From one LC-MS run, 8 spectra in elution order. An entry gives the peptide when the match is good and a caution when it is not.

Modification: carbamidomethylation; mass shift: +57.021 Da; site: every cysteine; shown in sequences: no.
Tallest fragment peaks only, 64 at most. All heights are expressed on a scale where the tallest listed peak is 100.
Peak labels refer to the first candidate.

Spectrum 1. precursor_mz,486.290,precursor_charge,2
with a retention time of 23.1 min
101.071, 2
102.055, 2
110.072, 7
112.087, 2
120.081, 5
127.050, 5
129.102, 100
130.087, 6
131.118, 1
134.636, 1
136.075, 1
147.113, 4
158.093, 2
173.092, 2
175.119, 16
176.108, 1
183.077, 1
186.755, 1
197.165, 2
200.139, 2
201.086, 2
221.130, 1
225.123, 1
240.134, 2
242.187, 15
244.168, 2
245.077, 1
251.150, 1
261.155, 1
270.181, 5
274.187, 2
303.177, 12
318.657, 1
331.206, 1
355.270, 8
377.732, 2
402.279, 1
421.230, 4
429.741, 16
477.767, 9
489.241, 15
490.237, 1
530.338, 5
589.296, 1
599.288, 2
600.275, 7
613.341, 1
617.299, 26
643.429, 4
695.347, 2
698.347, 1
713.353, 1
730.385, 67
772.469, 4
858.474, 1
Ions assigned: imm(Q) (101.071), imm(E) (102.055), imm(R-NH3) (112.087), y1-NH3 (158.093), y1 (175.119), b2 (242.187), y2 (303.177), b3 (355.270), y7-NH3++ (421.230), y7++ (429.741), p-NH3++ (477.767), y4 (489.241), y5-H2O (599.288), y5-NH3 (600.275), y5 (617.299), y6-NH3 (713.353), y6 (730.385), y7 (858.474)
Proposed peptides:
  LKIQGEQR (confidence 0.90)
Modified residues: none; Molecular formula: C41H74N14O13; Bond coverage: 6 of 7; Species: Homo sapiens; Order taken from the database: G5-E6

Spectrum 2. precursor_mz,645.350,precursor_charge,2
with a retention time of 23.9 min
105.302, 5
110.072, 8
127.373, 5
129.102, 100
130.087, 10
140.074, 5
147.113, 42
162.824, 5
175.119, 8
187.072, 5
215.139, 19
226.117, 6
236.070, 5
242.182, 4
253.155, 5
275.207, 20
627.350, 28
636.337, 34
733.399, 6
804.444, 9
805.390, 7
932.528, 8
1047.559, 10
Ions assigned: y1-H2O (129.102), y1-NH3 (130.087), y1 (147.113), a2 (215.139), y2 (275.207), p-H2O++ (636.337), y6 (733.399), y7 (804.444), y8 (932.528), y9 (1047.559)
Proposed peptides:
  ELDKAESEIKK (confidence 0.95)
Modified residues: none; Molecular formula: C55H96N14O21; Bond coverage: 6 of 10; Species: Homo sapiens; Order taken from the database: E1-L2, E6-I9

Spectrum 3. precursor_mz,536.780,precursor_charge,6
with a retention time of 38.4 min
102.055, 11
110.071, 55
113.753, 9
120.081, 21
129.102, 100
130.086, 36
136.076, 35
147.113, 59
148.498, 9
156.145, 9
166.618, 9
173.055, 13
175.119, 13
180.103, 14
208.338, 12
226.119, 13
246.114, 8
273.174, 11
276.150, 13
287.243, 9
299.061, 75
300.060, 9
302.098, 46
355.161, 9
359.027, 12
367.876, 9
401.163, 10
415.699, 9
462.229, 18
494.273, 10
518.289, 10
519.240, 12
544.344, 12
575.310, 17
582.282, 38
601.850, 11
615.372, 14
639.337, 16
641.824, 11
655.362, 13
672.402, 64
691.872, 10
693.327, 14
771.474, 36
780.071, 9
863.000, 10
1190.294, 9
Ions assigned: -
Proposed peptides: no confident match

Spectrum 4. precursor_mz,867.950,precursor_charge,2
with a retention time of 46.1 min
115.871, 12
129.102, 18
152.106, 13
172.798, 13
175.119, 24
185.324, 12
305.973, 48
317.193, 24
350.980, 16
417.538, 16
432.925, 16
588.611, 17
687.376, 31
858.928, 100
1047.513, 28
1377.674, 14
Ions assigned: -
Proposed peptides: no reliable match

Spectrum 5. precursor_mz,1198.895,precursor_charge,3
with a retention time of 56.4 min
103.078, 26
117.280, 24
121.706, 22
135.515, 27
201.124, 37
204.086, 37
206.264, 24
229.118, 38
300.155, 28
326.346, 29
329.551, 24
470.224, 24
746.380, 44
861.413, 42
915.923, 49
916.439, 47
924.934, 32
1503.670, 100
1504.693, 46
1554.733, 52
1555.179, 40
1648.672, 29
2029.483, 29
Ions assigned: a2 (201.124), b2 (229.118), b3 (300.155), b5-H2O (470.224), y6 (746.380), y7 (861.413), b16-NH3++ (915.923), y16++ (924.934)
Proposed peptides:
  DIASTPHELYRNDYATMLPDSTEIDQDTINR (confidence 0.60)

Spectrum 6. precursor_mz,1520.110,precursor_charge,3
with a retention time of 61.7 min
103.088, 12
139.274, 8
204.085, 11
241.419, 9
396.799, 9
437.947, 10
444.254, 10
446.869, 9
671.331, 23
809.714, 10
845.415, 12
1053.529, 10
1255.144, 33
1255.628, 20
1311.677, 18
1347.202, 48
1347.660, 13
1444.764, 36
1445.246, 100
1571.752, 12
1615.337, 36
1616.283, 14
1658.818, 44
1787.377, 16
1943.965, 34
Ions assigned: -
Proposed peptides: no confident match

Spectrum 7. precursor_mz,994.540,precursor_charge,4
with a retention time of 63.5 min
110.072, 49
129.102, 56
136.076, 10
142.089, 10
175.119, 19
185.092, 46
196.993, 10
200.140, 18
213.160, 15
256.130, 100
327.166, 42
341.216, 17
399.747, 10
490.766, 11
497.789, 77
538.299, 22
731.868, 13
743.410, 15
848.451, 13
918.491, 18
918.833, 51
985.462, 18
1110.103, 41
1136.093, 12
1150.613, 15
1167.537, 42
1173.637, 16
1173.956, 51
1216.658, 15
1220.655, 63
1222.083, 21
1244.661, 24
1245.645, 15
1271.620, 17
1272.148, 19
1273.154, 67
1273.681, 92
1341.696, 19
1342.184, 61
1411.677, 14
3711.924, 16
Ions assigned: -
Proposed peptides: no peptide assigned

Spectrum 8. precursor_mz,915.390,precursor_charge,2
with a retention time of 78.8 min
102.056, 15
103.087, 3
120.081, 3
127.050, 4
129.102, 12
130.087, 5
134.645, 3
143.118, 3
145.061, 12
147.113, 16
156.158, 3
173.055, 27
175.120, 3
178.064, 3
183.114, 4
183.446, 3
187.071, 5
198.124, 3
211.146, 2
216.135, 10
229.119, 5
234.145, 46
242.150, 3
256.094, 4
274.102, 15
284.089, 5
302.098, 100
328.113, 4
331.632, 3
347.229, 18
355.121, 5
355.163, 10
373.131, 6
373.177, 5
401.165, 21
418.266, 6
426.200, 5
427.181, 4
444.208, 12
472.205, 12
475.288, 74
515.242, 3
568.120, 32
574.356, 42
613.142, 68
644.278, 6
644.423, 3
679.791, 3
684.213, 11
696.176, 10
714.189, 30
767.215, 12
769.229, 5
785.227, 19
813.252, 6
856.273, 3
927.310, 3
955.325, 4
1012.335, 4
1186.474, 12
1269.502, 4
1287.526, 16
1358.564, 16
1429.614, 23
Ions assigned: -
Proposed peptides: no confident match

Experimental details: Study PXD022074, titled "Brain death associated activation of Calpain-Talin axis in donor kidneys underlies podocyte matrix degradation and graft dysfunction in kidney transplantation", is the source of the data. The biological material was derived from Homo sapiens. Experimental condition: run type: fraction series; material: kidney cortex biopsy, pooled; fraction: gel slice 06. The protease here was trypsin. Measured on Q Exactive HF.